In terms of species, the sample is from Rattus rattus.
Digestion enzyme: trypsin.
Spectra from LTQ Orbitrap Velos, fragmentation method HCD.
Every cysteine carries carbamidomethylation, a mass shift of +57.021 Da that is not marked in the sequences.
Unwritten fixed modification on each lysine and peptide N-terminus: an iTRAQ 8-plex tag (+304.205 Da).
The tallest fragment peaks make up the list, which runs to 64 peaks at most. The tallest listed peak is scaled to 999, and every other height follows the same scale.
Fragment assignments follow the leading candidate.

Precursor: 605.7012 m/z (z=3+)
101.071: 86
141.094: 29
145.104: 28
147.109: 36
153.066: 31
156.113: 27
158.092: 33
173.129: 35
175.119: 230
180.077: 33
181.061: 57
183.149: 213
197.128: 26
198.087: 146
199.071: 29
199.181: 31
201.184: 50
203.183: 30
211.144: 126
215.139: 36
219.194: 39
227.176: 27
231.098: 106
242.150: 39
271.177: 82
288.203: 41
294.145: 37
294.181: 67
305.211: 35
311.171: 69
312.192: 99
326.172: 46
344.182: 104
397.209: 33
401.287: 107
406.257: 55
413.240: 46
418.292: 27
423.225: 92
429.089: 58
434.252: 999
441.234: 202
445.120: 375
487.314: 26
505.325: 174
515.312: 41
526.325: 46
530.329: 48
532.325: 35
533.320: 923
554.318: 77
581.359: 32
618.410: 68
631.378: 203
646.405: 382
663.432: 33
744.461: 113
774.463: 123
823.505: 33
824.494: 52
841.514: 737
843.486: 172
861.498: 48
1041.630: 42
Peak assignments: 101.07 = imm. Q | 158.09 = y1-NH3 | 175.12 = y1 | 183.15 = int LP-CO | 197.13 = int LT-H2O | 199.18 = int II-CO | 211.14 = int LP | 215.14 = int LT | 227.18 = int II | 231.10 = int TE | 242.15 = int LQ | 271.18 = y2-NH3 | 288.20 = y2 | 294.18 = int PLT-H2O | 305.21 = cleaved tag | 312.19 = int PLT | 326.17 = int LTE-H2O | 344.18 = int LTE | 401.29 = y3 | 406.26 = a1 | 434.25 = b1 | 441.23 = int PLTE | 505.33 = a2 | 515.31 = b2-H2O | 530.33 = y4 | 533.32 = b2 | 554.32 = int PLTEI | 618.41 = a3 | 631.38 = y5 | 646.41 = b3 | 744.46 = y6 | 774.46 = b4 | 823.51 = y7-H2O | 824.49 = y7-NH3 | 841.51 = y7 | 843.49 = b5-H2O | 861.50 = b5 | 1041.63 = y9
Top hit: EVLQSLPLTEIIR (almost certain)
PTMs: only the fixed ones | Theoretical neutral mass: 1814.0820 Da | Precursor mass error: -0.1 ppm | Matched intensity: 80%